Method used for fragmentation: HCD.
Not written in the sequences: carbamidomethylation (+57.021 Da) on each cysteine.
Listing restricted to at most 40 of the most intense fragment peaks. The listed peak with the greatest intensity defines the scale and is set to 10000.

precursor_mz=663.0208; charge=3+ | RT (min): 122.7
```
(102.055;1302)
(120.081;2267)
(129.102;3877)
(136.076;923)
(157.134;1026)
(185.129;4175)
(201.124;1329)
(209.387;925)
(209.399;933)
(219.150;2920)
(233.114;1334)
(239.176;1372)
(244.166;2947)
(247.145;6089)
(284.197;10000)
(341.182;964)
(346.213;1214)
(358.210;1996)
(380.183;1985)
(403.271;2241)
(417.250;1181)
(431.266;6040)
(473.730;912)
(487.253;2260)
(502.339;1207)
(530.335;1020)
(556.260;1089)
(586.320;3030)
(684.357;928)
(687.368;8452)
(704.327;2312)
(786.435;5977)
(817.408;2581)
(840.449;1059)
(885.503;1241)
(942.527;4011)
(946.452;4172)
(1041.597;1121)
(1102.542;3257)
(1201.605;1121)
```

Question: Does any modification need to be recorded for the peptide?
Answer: No reportable modification.

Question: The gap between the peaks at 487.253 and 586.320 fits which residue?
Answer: gap=99.067; residue=valine (V); residue mass=99.068

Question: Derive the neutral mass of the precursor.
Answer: 1986.041 Da. Working: subtract the proton mass 1.00728 from the m/z, then multiply by 3.

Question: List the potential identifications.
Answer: DFKPSEIEVGVVTVENPK (very strong, 99%)

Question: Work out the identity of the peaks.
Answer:
687.368	y6
786.435	y7
946.452	b8
942.527	y9
129.102	y1-18
1102.542	b10
586.320	y5
244.166	y2
817.408	b7
704.327	b6
120.081	immonium F
487.253	y4
358.210	y3
201.124	internal-VT
102.055	immonium E
885.503	y8
1041.597	y10
1201.605	b11
556.260	internal-PSEIE
341.182	y3-17
473.730	b8^2

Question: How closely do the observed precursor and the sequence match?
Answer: Referenced to the computed m/z of 663.0176, the error is +4.8 ppm.

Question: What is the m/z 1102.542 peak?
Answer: m/z 1102.542 = b10; the first 10 residues (DFKPSEIEVG), charge 1+.

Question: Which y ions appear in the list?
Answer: y2, y3, y4, y5, y6, y7, y8, y9 and y10.

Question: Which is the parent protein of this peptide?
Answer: Proteasome subunit alpha type-6 (PSMA6, P60900), residues 209 to 226.